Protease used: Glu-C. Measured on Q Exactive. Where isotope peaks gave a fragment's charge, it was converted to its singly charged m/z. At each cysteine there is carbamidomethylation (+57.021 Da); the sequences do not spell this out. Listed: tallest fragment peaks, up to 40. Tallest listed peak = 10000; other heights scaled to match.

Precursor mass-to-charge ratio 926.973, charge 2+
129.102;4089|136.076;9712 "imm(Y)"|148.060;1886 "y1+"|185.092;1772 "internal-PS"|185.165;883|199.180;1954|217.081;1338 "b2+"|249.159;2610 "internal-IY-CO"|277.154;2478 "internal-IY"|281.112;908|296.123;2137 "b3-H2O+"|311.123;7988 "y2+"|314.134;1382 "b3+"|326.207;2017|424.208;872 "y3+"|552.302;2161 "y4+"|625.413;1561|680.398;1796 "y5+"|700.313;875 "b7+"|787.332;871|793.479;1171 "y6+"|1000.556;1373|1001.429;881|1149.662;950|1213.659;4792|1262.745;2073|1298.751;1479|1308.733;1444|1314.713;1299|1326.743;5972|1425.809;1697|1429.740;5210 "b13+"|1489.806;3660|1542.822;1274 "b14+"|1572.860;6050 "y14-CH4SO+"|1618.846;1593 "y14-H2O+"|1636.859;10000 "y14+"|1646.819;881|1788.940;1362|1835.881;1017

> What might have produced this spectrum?
1. TDPSEGLM(ox)NVLKKIYE: 99%

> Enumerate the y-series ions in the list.
y1, y2, y3, y4, y5, y6 and y14.